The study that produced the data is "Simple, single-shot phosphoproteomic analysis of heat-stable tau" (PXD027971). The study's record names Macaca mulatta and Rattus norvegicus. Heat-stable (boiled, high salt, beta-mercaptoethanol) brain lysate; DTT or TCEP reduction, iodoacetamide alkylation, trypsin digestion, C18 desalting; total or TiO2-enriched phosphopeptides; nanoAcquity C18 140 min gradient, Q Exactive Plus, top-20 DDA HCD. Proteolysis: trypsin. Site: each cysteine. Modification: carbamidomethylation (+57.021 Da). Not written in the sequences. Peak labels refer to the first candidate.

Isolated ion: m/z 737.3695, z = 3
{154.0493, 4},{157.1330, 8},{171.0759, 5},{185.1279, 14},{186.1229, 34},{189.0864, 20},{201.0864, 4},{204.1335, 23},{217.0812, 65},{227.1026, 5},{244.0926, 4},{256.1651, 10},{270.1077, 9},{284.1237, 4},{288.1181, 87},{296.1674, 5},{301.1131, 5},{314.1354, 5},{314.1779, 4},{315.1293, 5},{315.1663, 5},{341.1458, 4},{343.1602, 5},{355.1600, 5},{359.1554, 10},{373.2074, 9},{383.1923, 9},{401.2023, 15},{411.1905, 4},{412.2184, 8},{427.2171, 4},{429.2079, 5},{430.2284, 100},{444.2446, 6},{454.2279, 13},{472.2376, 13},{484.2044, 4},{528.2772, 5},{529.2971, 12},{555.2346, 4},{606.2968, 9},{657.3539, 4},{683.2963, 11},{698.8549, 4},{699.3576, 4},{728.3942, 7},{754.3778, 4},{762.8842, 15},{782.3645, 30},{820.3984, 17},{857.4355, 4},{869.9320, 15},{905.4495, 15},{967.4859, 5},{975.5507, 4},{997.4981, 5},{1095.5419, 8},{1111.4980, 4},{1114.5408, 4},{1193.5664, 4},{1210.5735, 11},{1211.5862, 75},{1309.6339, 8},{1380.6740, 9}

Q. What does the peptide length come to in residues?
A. A total of 23 residues.

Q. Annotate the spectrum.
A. y2+ +GK at 204.1335 | y4+ +PE at 430.2284 | y5+ +V at 529.2971 | y6+ +Q at 657.3539 | y7+ +A at 728.3942 | y8+ +E at 857.4355 | y11+ +GAE at 1114.5408 | y12+ +P at 1211.5862 | y12++ at 606.2968 | y14++ +GK at 698.8549 | y16++ +GA at 762.8842 | y17++ +D at 820.3984 | y18++ +V at 869.9320 | y19++ +A at 905.4495 | b2+ +SE at 217.0812 | b3+ +A at 288.1181 | b4+ +L at 401.2023 | b5+ +A at 472.2376 | y2-H2O+ at 186.1229 | y3-H2O+ at 315.1663 | y4-H2O+ at 412.2184 | y12-H2O+ at 1193.5664 | y16-NH3++ at 754.3778 | b3-H2O+ at 270.1077 | b4-H2O+ at 383.1923 | b5-H2O+ at 454.2279 | a2+ at 189.0864 | a4+ at 373.2074 | a5+ at 444.2446 | int(AL-CO) at 157.1330 | int(AL) at 185.1279 | int(EA) at 201.0864 | int(PE) at 227.1026 | int(DGA) at 244.0926 | int(ALA) at 256.1651 | int(PEG) at 284.1237 | int(DGAG) at 301.1131 | int(AVDG) at 343.1602 | int(PGAE) at 355.1600 | int(PGAEE) at 484.2044 | y14++ M+1 at 699.3576

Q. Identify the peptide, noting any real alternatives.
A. SEALAVDGAGKPGAEEAQVPEGK
Match probability: 99%
Close rivals: nothing close

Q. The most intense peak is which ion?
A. That's y4+ at m/z 430.2284, in other words the last 4 residues (PEGK), charge 1+.

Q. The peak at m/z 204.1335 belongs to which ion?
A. m/z 204.1335 represents y2+, namely the last 2 residues (GK), charge 1+.

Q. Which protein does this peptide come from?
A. Chromogranin-A (EGK_18478, G7MZ13, Macaca mulatta), residues 267 to 289 (shared; other genes: 2).